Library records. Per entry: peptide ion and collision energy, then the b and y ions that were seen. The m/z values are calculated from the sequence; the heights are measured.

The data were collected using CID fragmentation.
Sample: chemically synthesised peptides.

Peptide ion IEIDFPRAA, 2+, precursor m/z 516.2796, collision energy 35
161.092=0.01 [y2]
207.627=0.01 [y4(2+)]
243.134=0.58 [b2]
281.161=0.01 [y5(2+)]
317.193=0.02 [y3]
338.674=0.01 [y6(2+)]
356.218=0.12 [b3]
395.216=0.11 [y7(2+)]
414.246=0.38 [y4]
436.237=0.01 [b7(2+)]
459.738=0.02 [y8(2+)]
471.245=0.15 [b4]
471.756=0.15 [b8(2+)]
561.314=0.27 [y5]
618.313=0.12 [b5]
676.341=0.47 [y6]
715.366=0.01 [b6]
789.425=1.00 [y7]
871.467=0.01 [b7]
918.468=0.05 [y8]
942.504=0.01 [b8]

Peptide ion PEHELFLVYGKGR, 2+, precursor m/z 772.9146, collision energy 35
227.103=0.01 [b2]
232.140=0.02 [y2]
360.235=0.02 [y3]
364.162=0.06 [b3]
417.257=0.17 [y4]
470.274=0.01 [y8(2+)]
483.258=0.01 [b8(2+)]
493.204=0.11 [b4]
564.790=0.01 [b9(2+)]
580.320=0.30 [y5]
591.338=0.03 [y10(2+)]
593.301=0.01 [b10(2+)]
606.288=0.18 [b5]
657.348=0.01 [b11(2+)]
659.867=1.00 [y11(2+)]
679.389=0.24 [y6]
724.388=0.15 [y12(2+)]
753.357=0.18 [b6]
792.473=0.26 [y7]
866.441=0.19 [b7]
939.541=0.37 [y8]
965.509=0.21 [b8]
1052.625=0.39 [y9]
1128.572=0.10 [b9]
1181.668=0.19 [y10]
1185.594=0.03 [b10]
1313.689=0.04 [b11]
1318.727=0.04 [y11]
1370.710=0.02 [b12]
1447.769=0.01 [y12]

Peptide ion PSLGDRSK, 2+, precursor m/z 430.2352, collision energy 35
147.113=0.12 [y1]
185.092=0.39 [b2]
234.145=0.05 [y2]
253.140=0.01 [y4(2+)]
281.651=0.04 [y5(2+)]
298.176=0.09 [b3]
313.666=0.06 [b6(2+)]
338.193=0.17 [y6(2+)]
355.198=0.14 [b4]
357.182=0.10 [b7(2+)]
381.709=0.36 [y7(2+)]
390.246=0.43 [y3]
470.225=0.38 [b5]
505.273=0.13 [y4]
562.294=0.88 [y5]
626.326=0.12 [b6]
675.378=1.00 [y6]
713.358=0.25 [b7]
762.410=0.53 [y7]

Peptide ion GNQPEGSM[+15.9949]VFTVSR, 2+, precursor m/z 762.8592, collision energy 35
262.151=0.11 [y2]
300.130=0.09 [b3]
361.219=0.06 [y3]
397.183=0.01 [b4]
428.223=0.01 [y7(2+)]
462.267=0.24 [y4]
500.250=0.01 [y9(2+)]
526.226=0.03 [b5]
564.771=0.01 [y10(2+)]
583.247=0.02 [b6]
609.336=0.17 [y5]
613.298=1.00 [y11(2+)]
670.279=0.02 [b7]
677.327=0.27 [y12(2+)]
708.404=0.07 [y6]
734.348=0.03 [y13(2+)]
817.315=0.02 [b8]
855.439=0.07 [y7]
916.383=0.06 [b9]
942.471=0.06 [y8]
999.493=0.17 [y9]
1063.451=0.11 [b10]
1128.535=0.05 [y10]
1164.499=0.05 [b11]
1225.588=0.89 [y11]
1263.567=0.12 [b12]
1350.599=0.02 [b13]
1353.647=0.01 [y12]

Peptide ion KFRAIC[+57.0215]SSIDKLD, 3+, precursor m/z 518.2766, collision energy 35
188.116=0.01 [y3(2+)]
247.129=0.14 [y2]
252.158=0.01 [b4(2+)]
276.171=0.02 [b2]
302.171=0.03 [y5(2+)]
308.700=0.05 [b5(2+)]
345.687=0.03 [y6(2+)]
375.224=0.11 [y3]
388.715=0.09 [b6(2+)]
389.203=0.08 [y7(2+)]
432.231=0.14 [b7(2+)]
432.272=0.14 [b3]
475.747=0.22 [b8(2+)]
490.251=0.26 [y4]
503.309=0.09 [b4]
525.760=0.01 [y9(2+)]
532.289=0.11 [b9(2+)]
561.279=0.01 [y10(2+)]
589.803=0.46 [b10(2+)]
603.335=0.20 [y5]
616.393=0.08 [b5]
639.330=0.10 [y11(2+)]
653.850=0.32 [b11(2+)]
690.367=0.14 [y6]
710.392=0.30 [b12(2+)]
712.864=1.00 [y12(2+)]
776.424=0.02 [b6]
777.399=0.20 [y7]
863.456=0.01 [b7]
937.430=0.04 [y8]
950.488=0.01 [b8]
1050.514=0.03 [y9]
1063.572=0.02 [b9]
1121.551=0.01 [y10]
1178.599=0.03 [b10]

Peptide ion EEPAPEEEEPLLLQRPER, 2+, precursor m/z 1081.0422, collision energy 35
304.162=0.01 [y2]
356.145=0.03 [b3]
401.214=0.04 [y3]
427.182=0.01 [b4]
524.235=0.01 [b5]
557.315=0.01 [y4]
561.343=0.06 [y9(2+)]
625.864=0.07 [y10(2+)]
653.278=0.03 [b6]
685.374=0.02 [y5]
690.386=0.08 [y11(2+)]
754.907=0.18 [y12(2+)]
782.320=0.05 [b7]
798.458=0.03 [y6]
819.428=0.01 [y13(2+)]
867.955=0.11 [y14(2+)]
903.473=0.03 [y15(2+)]
911.363=0.05 [b8]
911.542=0.05 [y7]
929.465=0.02 [b16(2+)]
952.000=1.00 [y16(2+)]
1016.521=0.18 [y17(2+)]
1024.626=0.02 [y8]
1040.406=0.06 [b9]
1121.679=0.16 [y9]
1137.458=0.01 [b10]
1250.542=0.07 [b11]
1250.722=0.07 [y10]
1363.626=0.01 [b12]
1379.764=0.02 [y11]
1476.710=0.01 [b13]
1508.807=0.01 [y12]
1637.849=0.01 [y13]
1734.902=0.01 [y14]
1760.870=0.02 [b15]
1805.939=0.01 [y15]
1857.923=0.01 [b16]
1986.965=0.05 [b17]

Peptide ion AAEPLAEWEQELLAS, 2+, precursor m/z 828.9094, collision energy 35
272.124=0.05 [b3]
290.171=0.02 [y3]
369.177=0.02 [b4]
403.255=0.02 [y4]
482.261=0.08 [b5]
532.298=0.10 [y5]
553.298=0.23 [b6]
660.356=0.07 [y6]
682.341=1.00 [b7]
789.399=0.17 [y7]
868.420=0.11 [b8]
975.478=0.27 [y8]
997.463=0.06 [b9]
1104.521=0.13 [y9]
1125.521=0.10 [b10]
1175.558=0.06 [y10]
1254.564=0.06 [b11]
1288.642=0.02 [y11]
1367.648=0.19 [b12]
1385.695=0.08 [y12]
1480.732=0.03 [b13]

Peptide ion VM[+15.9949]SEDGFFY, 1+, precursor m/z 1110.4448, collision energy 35
329.150=0.03 [y2]
334.143=0.01 [b3]
463.186=0.12 [b4]
476.218=0.01 [y3]
533.239=0.04 [y4]
578.213=0.17 [b5]
635.234=0.11 [b6]
648.266=0.43 [y5]
777.309=0.18 [y6]
782.303=0.49 [b7]
864.341=0.98 [y7]
929.371=1.00 [b8]
1011.376=0.05 [y8]